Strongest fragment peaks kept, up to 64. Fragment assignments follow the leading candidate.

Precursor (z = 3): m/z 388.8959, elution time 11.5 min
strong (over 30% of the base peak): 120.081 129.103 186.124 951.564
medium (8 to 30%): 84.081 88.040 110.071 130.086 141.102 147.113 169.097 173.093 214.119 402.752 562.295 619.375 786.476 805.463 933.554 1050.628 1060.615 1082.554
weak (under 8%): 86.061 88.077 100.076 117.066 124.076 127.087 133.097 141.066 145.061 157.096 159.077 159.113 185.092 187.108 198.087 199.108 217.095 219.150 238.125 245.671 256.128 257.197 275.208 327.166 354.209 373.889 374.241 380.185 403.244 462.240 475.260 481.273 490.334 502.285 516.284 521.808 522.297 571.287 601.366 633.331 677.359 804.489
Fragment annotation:
imm(K-NH3)	84.081
imm(F)	120.081
y1-H2O	129.103
y1-NH3	130.086
y1	147.113
a2	186.124
b2	214.119
y4²⁺	245.671
y2-H2O	257.197
y2	275.208
y6²⁺	374.241
y7²⁺	402.752
y4	490.334
y5-H2O	601.366
y5	619.375
y7-H2O	786.476
y7	804.489
y8-H2O	933.554
y8	951.564
y9	1050.628
Top hit: NVFGKESKKK, 0.99
Chemical formula: C52H89N15O15
Theoretical neutral mass: 1163.6663 Da
Error: -0.3 ppm
Intensity explained: 62%
Cleavages seen: 8 of 9
Protein: EH domain-containing protein 1 (EHD1, Q9H4M9)
Protein positions: 320-329
Species: Homo sapiens

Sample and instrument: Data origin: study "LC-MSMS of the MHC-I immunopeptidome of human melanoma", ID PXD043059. Species of origin: Homo sapiens. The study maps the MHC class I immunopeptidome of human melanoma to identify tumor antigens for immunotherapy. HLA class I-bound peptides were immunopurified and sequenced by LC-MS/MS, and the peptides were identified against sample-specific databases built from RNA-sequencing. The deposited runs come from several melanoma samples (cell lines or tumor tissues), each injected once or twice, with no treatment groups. Experimental condition: extract: MHC class I immunoprecipitated peptides. Measurement was carried out with no protease digestion. MS/MS acquired on orbitrap.